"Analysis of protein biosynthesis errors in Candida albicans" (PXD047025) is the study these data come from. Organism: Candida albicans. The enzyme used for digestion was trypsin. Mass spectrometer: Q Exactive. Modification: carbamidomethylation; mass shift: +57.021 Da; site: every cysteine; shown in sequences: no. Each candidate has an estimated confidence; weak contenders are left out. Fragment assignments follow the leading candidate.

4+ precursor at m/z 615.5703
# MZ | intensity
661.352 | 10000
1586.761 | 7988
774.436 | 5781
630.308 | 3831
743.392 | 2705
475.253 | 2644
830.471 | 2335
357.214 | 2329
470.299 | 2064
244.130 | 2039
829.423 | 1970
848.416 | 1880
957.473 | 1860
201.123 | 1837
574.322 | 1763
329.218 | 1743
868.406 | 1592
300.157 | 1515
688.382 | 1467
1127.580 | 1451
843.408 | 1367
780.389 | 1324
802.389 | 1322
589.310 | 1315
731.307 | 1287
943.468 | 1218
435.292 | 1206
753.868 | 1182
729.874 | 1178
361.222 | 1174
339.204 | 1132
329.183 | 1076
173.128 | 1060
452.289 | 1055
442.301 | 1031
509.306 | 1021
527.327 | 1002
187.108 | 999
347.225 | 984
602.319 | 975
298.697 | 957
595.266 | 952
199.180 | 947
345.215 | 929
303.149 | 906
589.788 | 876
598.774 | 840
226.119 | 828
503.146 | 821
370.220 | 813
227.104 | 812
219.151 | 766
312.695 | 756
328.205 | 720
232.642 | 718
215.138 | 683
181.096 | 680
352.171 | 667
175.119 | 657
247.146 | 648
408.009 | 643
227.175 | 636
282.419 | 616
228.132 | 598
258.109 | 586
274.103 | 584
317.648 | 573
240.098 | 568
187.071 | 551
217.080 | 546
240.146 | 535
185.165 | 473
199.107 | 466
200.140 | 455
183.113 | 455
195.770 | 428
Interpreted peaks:
ion	m/z
y2-H2O	200.14
y2-NH3	201.12
b2	217.08
y3-NH3	329.18
y4	475.25
y5	574.32
b6	630.31
y6	661.35
b7	743.39
y7	774.44
y14++	802.39
b15++	843.41
b17++	943.47
b14	1586.76
Candidates, best first: {"TDDKGILISERDNEVLSVEQAK": "90%"}
Mods: none; Monoisotopic mass: 2458.2551 Da; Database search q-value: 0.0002; Stretches of unproven order: T1-D2, D3-I6, S9-E14, E19-K22